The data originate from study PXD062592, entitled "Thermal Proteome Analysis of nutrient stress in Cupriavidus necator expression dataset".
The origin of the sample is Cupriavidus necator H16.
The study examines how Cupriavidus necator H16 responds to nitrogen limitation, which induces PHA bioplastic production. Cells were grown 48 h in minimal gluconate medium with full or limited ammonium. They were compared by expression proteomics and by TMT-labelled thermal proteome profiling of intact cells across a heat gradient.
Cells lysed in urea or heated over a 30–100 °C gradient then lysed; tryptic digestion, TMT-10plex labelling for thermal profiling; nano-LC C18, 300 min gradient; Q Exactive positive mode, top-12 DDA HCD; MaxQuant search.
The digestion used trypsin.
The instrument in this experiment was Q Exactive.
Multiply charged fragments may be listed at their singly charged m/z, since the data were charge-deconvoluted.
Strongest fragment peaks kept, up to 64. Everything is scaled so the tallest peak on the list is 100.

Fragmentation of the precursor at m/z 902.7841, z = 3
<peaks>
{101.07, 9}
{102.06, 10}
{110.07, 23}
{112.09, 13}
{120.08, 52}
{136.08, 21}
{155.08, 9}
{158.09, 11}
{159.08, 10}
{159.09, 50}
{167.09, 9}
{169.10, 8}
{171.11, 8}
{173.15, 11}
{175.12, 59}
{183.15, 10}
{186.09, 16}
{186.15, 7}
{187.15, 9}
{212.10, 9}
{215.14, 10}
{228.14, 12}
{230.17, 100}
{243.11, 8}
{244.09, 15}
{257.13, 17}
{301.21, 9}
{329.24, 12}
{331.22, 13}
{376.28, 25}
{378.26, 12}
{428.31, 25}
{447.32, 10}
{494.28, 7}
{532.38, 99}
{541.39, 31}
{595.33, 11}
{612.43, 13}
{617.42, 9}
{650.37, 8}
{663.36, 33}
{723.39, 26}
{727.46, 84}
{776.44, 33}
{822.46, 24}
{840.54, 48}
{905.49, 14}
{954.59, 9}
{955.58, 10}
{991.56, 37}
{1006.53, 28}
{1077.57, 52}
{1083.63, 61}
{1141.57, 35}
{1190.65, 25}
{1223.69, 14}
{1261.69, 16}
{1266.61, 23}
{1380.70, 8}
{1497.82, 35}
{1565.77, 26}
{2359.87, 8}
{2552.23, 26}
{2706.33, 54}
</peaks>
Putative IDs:
#1 [TMT6plex]-TYTQVFGDWLC[Carbamidomethyl]DMAAADK[TMT6plex]R: high
PTMs: a TMT 6/10/11-plex tag on the N-terminus, carbamidomethylation on C11 and a TMT 6/10/11-plex tag on K18 | Molecular formula: C114[13C]8H186N28[15N]2O35S2 | Theoretical neutral mass: 2705.3347 Da | Cleavages seen: 10 of 18 | Stretches of unproven order: F6-D8, W9-L10, C11-D12, M13-D17
Fragment ions: 175.12: y1 +R, 532.38: y2 +K[TMT6plex], 991.56: y7, 1266.61: y9 +C[Carbamidomethyl]D, 1565.77: y11 +WL, 331.22: b1 +[TMT6plex]-T, 494.28: b2 +Y, 595.33: b3 +T, 723.39: b4 +Q, 822.46: b5 +V, 1141.57: b8 +FGD, 158.09: y1-17, 101.07: immonium Q, 112.09: immonium R-17, 120.08: immonium F, 136.08: immonium Y, 159.09: immonium W, 230.17: cleaved tag